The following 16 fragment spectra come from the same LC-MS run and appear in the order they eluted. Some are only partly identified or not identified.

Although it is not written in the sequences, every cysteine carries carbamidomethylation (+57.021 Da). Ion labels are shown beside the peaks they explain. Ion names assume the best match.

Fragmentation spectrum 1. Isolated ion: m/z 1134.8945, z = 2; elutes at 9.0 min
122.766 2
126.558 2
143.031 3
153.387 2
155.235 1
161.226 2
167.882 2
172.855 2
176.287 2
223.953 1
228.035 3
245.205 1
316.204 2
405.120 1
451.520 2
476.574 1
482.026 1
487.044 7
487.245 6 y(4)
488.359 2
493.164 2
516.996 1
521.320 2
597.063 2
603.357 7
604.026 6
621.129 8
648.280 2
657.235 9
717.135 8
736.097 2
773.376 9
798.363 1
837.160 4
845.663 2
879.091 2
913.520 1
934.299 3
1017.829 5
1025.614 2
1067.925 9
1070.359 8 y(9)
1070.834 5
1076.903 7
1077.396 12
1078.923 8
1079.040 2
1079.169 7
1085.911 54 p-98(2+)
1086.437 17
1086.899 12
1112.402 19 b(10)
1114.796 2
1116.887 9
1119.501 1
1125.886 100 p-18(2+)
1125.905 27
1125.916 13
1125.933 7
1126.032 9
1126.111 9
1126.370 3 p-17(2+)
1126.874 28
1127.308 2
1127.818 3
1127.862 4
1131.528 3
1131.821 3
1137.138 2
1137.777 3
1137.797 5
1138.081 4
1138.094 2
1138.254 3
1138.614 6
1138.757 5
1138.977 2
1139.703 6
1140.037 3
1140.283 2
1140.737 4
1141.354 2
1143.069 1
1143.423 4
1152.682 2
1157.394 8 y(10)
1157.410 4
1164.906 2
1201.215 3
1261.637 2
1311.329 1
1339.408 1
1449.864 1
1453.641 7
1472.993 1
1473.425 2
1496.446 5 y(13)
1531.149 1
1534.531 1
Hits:
1. ENQSEGKGS[Phospho]DSDS[Phospho]EGDNPEK (40%)
2. ENQSEGKGS[Phospho]DS[Phospho]DSEGDNPEK (15%)
Same sequence; the site is what is uncertain.

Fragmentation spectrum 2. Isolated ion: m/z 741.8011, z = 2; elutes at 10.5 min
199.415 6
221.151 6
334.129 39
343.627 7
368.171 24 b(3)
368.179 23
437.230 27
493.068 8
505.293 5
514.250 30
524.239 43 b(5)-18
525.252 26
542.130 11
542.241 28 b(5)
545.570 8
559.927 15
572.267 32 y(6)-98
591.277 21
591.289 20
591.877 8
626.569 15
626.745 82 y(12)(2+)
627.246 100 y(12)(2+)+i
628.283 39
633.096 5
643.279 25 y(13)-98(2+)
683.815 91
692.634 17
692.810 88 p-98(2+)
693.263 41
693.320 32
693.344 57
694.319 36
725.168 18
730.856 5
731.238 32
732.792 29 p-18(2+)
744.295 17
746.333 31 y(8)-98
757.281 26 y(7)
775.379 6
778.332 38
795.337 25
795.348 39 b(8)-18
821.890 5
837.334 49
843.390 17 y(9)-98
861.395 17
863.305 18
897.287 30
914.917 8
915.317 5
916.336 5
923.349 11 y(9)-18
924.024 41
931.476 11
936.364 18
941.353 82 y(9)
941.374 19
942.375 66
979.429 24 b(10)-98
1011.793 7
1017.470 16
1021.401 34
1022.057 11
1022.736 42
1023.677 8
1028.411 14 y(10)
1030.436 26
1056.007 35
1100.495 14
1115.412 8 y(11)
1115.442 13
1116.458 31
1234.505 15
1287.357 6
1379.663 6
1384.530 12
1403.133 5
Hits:
1. VMHSSPSSPS[Phospho]SDGK (35%)
2. VMHSSPSS[Phospho]PSSDGK (30%)
3. VMHSSPSSPSS[Phospho]DGK (30%)
Same sequence; the site is what is uncertain.

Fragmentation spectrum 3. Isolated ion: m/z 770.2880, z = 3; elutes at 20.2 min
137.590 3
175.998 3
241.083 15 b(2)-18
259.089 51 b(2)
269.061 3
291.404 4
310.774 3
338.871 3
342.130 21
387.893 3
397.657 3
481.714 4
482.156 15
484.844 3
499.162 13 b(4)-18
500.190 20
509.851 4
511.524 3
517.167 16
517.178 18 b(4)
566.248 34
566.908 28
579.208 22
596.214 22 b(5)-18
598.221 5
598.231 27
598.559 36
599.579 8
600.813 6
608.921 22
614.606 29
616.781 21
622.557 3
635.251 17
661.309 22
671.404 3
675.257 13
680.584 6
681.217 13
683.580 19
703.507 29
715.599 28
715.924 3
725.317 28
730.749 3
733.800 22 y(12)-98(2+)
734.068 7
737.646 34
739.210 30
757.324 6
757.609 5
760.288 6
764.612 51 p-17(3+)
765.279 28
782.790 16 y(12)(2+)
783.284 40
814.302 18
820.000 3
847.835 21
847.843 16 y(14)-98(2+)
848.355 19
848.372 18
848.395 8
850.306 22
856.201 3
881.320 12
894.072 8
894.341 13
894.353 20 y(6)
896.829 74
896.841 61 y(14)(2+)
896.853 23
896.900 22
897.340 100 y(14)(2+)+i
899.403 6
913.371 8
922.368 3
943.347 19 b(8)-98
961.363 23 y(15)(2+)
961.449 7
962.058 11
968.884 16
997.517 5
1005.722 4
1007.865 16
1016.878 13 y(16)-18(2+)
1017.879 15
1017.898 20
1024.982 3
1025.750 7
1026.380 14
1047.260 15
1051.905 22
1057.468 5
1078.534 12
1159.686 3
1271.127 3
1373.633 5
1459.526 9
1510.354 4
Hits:
1. EEEEPMDT[Phospho]SSVTHTEHY[Phospho]K (55%)
2. EEEEPMDTSS[Phospho]VTHTEHY[Phospho]K (15%)
3. EEEEPMDTS[Phospho]SVTHTEHY[Phospho]K (10%)
4. EEEEPMDTSSVT[Phospho]HTEHY[Phospho]K (5%)
Same sequence; the site is what is uncertain.

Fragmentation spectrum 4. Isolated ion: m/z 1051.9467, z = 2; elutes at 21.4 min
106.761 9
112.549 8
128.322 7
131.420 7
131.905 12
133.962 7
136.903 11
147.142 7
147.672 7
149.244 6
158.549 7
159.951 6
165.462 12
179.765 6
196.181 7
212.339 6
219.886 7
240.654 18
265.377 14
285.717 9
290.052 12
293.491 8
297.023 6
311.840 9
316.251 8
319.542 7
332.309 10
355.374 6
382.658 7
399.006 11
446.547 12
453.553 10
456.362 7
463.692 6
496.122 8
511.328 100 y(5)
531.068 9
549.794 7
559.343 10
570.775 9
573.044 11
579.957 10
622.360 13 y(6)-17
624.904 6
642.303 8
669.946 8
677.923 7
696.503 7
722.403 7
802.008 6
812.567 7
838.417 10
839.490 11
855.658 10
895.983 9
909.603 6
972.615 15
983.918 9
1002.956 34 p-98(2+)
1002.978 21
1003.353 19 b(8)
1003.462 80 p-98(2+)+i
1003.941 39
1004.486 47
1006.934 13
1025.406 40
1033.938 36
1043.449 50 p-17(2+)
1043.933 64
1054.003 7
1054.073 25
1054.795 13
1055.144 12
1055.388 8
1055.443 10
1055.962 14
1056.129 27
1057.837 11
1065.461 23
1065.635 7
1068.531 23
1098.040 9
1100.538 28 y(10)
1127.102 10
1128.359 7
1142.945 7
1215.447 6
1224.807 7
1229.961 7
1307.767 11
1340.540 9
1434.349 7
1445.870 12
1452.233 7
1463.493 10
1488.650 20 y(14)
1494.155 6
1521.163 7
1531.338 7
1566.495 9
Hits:
1. YRS[Phospho]QSGEDESMNQPGPIK (45%)
2. YRSQS[Phospho]GEDESMNQPGPIK (15%)
Same sequence; the site is what is uncertain.

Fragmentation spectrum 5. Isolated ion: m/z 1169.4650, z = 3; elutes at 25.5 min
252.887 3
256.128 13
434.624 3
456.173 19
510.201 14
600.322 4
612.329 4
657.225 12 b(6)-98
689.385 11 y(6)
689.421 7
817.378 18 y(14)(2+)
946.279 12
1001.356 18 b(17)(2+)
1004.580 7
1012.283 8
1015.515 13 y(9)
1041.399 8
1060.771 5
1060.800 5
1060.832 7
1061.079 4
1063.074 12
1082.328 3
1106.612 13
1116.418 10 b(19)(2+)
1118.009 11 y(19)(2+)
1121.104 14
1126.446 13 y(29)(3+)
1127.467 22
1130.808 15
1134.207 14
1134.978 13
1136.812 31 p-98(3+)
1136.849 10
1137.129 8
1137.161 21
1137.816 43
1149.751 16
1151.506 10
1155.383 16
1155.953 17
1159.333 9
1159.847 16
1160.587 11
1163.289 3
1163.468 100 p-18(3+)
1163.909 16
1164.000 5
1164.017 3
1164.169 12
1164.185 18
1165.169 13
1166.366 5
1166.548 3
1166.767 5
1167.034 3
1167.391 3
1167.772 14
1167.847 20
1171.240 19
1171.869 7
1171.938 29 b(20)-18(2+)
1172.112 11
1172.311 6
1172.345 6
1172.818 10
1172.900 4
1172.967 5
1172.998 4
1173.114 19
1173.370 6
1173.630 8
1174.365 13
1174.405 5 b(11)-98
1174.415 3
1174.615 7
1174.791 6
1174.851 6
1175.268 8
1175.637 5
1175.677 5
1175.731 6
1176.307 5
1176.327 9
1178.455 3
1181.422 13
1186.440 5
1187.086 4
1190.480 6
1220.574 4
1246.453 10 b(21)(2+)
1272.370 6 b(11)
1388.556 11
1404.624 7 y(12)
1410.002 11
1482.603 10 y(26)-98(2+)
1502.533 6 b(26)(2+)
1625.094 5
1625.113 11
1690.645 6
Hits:
1. EGEET[Phospho]EGSEEDDKENDKTEEMPNDSVLENK (70%)
2. EGEETEGS[Phospho]EEDDKENDKTEEMPNDSVLENK (20%)
Same sequence; the site is what is uncertain.

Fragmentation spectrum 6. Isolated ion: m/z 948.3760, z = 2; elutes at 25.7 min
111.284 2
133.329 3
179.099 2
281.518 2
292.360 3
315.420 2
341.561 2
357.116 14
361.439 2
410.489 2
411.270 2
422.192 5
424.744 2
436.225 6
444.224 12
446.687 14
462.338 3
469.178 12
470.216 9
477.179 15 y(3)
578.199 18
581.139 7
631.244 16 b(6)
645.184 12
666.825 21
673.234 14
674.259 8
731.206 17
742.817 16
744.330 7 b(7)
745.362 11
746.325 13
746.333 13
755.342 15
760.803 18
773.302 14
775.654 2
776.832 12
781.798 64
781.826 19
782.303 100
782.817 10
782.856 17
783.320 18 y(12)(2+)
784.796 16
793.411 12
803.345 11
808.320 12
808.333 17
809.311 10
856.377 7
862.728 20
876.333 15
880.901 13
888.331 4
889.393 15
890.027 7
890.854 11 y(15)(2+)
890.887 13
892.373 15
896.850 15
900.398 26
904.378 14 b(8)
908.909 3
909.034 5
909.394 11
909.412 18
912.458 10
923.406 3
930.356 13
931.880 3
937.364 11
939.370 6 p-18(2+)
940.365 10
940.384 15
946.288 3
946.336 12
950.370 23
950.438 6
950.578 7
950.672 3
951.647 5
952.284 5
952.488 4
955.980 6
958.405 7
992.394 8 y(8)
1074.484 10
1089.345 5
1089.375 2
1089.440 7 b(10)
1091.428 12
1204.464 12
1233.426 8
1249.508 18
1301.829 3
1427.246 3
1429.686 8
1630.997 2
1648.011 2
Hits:
1. DGTGHYLCNACGLY[Phospho]SK (85%)

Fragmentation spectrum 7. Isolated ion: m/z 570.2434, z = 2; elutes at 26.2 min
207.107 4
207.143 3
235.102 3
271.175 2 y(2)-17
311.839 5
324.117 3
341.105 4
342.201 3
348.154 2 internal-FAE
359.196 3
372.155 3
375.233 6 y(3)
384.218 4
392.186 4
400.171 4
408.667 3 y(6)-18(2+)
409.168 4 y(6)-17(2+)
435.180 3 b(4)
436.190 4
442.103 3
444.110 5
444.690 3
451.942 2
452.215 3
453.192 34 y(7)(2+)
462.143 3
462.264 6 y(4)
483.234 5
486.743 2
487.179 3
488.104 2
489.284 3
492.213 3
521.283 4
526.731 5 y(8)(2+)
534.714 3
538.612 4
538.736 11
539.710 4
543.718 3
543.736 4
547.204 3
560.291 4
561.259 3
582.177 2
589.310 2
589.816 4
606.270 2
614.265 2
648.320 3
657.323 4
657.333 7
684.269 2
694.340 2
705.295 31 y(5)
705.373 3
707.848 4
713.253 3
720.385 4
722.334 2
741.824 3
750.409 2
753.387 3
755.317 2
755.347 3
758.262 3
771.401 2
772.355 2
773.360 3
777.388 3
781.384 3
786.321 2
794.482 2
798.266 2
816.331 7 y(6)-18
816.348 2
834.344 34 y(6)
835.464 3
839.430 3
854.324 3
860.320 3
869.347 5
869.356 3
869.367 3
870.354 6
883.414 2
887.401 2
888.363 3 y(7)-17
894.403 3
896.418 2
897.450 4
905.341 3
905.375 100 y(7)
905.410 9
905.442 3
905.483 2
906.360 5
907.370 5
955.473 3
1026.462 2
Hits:
1. SFAEY[Phospho]SSLR (99%)

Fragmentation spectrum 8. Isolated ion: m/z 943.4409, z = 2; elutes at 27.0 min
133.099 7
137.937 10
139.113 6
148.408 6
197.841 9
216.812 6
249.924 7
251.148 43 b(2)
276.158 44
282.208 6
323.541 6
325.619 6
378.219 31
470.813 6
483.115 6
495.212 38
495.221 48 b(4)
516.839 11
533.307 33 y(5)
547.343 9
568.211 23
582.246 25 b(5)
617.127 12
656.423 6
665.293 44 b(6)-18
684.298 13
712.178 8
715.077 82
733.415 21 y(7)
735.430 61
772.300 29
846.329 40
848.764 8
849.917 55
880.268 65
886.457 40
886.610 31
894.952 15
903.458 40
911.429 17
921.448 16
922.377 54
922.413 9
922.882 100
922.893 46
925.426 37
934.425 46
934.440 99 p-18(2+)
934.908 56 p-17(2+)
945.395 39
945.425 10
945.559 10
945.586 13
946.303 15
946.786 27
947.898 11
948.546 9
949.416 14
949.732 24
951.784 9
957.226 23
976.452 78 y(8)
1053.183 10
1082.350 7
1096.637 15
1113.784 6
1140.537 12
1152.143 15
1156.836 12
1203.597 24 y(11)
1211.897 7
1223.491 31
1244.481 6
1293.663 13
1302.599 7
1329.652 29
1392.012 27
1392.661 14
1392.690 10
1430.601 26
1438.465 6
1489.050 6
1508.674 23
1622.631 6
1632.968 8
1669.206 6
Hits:
1. IHEDSTGGIY[Phospho]TVGVTTR (90%)

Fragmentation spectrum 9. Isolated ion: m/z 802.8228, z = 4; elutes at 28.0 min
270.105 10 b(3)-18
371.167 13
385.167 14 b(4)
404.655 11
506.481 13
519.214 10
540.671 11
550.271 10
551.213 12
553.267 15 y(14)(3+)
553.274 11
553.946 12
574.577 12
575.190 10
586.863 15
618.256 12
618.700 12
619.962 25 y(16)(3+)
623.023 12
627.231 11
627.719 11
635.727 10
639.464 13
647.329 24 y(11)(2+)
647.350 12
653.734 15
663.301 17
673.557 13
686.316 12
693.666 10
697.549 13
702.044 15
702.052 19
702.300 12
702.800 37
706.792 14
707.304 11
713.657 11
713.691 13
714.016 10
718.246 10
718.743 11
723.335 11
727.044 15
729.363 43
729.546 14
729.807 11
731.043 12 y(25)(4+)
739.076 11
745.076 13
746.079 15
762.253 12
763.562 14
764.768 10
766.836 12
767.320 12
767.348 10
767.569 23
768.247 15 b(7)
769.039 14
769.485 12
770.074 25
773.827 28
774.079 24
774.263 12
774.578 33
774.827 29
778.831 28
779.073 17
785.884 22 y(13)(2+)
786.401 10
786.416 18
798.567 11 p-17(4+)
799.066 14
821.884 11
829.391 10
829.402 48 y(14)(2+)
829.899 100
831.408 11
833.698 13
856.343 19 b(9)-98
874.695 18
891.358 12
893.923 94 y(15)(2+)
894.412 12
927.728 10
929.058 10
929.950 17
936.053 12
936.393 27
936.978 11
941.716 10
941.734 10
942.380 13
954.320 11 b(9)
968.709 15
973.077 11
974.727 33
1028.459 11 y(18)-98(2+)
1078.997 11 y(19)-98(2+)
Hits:
1. GTEPS[Phospho]TDGETS[Phospho]EAESNYSVSEHHDTILR (40%)
2. GTEPST[Phospho]DGETS[Phospho]EAESNYSVSEHHDTILR (15%)
3. GT[Phospho]EPSTDGETS[Phospho]EAESNYSVSEHHDTILR (15%)
4. GTEPS[Phospho]TDGET[Phospho]SEAESNYSVSEHHDTILR (10%)
Same sequence; the site is what is uncertain.

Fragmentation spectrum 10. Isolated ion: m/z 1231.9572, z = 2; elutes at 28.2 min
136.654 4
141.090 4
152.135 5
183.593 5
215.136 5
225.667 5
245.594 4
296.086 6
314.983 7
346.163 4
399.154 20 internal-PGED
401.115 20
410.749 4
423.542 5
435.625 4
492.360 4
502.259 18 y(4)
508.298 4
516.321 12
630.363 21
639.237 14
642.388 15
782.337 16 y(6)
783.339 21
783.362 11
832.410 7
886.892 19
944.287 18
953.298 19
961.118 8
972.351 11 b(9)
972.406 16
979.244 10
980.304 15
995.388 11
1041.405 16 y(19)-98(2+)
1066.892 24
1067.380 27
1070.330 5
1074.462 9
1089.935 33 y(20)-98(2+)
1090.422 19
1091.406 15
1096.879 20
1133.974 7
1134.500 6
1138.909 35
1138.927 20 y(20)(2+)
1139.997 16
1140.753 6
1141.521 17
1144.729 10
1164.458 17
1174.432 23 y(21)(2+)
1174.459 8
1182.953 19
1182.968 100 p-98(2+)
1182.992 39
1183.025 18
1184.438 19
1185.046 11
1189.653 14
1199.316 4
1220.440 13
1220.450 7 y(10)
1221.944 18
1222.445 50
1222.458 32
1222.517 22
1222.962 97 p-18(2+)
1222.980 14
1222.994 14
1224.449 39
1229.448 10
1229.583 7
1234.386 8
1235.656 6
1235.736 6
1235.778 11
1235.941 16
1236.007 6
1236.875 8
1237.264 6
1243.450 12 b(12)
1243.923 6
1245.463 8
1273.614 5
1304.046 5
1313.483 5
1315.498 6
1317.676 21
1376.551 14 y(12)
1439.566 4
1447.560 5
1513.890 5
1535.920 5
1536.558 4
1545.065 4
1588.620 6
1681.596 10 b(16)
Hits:
1. DAPGEDEEEDGVS[Phospho]EAAS[Phospho]LEEPK (90%)

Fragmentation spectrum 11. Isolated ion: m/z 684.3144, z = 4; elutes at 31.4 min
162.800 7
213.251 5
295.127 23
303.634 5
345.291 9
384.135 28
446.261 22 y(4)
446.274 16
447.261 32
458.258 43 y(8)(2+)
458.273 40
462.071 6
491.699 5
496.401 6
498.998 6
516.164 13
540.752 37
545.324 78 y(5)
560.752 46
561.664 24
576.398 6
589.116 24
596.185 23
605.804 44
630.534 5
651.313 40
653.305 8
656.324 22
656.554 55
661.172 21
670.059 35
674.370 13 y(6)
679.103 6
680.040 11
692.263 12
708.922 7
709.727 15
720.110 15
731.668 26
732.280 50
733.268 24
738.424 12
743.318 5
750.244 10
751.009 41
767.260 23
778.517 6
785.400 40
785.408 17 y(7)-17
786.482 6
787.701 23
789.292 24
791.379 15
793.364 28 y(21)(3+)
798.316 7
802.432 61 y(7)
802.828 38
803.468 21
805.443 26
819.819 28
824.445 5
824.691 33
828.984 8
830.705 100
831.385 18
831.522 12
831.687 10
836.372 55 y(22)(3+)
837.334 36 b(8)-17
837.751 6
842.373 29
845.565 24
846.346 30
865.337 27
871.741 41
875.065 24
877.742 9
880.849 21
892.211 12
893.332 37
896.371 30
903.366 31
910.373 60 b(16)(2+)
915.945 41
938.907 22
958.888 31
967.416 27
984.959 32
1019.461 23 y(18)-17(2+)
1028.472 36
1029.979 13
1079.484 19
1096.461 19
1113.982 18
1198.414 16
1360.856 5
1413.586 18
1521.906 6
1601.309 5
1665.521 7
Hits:
1. NLEEGHSSTVAAHY[Phospho]NELQEVGLEK (90%)

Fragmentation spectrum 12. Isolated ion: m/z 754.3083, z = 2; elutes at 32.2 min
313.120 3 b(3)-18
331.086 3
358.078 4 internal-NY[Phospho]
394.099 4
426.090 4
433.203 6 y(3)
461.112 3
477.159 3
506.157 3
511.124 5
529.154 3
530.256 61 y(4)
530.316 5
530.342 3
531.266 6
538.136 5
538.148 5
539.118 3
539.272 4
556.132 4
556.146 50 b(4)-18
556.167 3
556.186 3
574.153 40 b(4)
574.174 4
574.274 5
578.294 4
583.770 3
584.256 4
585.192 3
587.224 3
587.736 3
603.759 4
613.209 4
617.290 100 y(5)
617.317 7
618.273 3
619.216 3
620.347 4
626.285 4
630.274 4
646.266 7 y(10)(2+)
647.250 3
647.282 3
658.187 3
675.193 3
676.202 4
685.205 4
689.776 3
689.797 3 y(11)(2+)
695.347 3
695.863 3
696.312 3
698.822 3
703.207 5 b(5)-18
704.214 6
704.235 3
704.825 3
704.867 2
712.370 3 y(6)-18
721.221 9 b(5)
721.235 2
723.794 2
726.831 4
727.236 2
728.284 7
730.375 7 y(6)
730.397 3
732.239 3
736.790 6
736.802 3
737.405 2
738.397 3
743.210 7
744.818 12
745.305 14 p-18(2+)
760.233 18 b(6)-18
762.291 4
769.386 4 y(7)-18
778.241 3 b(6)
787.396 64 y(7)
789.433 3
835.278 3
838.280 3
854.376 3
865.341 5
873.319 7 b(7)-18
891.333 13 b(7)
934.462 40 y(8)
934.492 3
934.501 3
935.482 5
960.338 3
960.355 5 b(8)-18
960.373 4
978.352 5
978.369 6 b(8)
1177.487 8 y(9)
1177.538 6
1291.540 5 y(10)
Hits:
1. ESNY[Phospho]FGLSPEER (99%)

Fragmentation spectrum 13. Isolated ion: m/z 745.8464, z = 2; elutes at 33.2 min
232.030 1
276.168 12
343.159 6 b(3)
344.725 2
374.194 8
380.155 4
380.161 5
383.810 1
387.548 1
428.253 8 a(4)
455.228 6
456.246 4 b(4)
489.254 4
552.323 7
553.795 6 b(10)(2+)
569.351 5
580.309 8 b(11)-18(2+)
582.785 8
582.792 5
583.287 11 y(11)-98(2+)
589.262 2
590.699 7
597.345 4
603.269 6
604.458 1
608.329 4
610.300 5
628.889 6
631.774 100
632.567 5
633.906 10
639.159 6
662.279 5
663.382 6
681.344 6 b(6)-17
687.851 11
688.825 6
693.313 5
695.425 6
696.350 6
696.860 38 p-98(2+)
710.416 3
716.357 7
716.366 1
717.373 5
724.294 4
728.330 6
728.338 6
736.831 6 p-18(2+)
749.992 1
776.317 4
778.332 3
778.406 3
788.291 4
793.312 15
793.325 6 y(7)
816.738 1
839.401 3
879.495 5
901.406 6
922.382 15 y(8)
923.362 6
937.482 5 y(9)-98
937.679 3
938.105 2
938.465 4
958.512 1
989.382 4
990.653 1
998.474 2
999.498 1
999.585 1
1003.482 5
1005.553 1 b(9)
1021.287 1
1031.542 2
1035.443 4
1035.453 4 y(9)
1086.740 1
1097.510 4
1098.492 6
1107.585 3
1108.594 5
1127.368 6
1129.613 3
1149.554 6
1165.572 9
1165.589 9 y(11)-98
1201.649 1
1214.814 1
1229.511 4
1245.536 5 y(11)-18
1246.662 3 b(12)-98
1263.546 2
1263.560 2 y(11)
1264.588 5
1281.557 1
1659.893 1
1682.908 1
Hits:
1. VQDLIEGHLTAS[Phospho]Q (60%)
2. VQDLIEGHLT[Phospho]ASQ (40%)
Same sequence; the site is what is uncertain.

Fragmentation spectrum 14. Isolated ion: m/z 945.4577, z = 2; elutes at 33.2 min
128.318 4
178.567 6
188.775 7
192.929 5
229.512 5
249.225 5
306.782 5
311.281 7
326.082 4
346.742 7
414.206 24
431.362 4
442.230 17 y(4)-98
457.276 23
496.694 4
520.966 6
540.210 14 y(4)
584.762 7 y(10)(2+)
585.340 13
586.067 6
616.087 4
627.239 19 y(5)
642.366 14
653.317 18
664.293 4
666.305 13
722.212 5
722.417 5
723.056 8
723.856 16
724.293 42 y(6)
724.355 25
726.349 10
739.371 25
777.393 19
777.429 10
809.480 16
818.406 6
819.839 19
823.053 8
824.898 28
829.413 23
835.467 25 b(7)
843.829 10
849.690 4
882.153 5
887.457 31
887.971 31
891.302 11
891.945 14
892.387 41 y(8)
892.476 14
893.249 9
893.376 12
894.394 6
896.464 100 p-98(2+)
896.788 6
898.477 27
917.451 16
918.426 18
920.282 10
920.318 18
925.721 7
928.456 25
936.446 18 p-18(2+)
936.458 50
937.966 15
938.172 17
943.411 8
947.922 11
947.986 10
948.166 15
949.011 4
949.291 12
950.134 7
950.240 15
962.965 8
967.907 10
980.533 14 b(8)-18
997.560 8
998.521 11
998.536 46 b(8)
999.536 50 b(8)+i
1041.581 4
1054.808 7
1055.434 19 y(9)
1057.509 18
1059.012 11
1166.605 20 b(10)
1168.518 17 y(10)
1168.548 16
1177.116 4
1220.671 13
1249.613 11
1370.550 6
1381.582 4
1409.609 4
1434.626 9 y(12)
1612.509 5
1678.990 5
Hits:
1. LTIQEHLYPAPSS[Phospho]PEK (80%)
2. LTIQEHLYPAPS[Phospho]SPEK (5%)
Same sequence; the site is what is uncertain.

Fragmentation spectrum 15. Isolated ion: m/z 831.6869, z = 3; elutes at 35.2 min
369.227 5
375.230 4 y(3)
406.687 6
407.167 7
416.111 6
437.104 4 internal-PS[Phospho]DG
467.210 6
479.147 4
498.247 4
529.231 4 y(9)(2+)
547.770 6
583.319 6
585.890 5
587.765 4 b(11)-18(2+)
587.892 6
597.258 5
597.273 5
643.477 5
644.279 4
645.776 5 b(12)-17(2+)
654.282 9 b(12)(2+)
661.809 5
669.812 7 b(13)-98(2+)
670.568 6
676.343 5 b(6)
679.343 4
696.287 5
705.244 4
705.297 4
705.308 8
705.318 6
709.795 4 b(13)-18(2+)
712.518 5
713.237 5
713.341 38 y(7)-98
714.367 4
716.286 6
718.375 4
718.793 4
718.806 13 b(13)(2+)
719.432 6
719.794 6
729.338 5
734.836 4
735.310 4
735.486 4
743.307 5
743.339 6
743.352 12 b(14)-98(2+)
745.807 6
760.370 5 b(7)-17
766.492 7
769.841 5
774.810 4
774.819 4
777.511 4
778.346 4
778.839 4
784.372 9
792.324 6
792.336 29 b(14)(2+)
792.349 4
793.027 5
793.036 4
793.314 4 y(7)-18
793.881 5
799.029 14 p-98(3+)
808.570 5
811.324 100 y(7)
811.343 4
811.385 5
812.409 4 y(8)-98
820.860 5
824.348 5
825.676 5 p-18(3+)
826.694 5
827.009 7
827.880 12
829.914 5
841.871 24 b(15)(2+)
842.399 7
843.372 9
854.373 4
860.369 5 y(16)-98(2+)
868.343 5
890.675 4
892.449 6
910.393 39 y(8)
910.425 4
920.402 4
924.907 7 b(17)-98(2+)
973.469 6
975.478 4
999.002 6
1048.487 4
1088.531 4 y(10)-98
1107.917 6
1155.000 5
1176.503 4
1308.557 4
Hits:
1. VKAS[Phospho]PITNDGEDEFVPS[Phospho]DGLDK (90%)

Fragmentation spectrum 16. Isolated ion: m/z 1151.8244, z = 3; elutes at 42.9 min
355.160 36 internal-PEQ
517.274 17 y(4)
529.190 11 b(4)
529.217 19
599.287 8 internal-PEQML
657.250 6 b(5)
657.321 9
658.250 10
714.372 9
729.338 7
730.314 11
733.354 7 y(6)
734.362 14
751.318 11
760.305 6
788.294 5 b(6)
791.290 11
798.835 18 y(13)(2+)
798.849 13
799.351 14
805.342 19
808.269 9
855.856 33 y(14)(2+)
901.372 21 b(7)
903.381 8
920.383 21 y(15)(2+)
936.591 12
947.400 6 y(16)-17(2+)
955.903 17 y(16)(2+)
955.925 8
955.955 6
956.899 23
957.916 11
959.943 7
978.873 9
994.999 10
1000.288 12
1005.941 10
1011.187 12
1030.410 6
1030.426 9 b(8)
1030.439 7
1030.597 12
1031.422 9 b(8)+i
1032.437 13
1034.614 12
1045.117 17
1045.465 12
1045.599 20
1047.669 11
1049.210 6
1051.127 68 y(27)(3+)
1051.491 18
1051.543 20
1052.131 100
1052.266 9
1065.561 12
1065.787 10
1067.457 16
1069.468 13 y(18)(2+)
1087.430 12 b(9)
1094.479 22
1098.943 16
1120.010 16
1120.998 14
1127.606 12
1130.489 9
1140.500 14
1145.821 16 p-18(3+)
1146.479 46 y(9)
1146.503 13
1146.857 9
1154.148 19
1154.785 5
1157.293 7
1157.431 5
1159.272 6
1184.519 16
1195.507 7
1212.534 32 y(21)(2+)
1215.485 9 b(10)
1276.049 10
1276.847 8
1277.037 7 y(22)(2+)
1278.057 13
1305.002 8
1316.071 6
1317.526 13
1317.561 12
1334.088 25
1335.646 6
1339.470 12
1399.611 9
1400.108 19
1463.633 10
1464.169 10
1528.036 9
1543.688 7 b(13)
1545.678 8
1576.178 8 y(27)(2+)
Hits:
1. [Acetyl]-MEPEQMLEGQTQVAENPHSEY[Phospho]GLTDNVER (99%)

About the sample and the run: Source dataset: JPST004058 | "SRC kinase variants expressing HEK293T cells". The sample analysed here came from Homo sapiens. Experimental condition: strain: HEK293T; material: cell lysate; extract: TiO2 phosphopeptide enrichment. Peptides were produced with trypsin as the protease.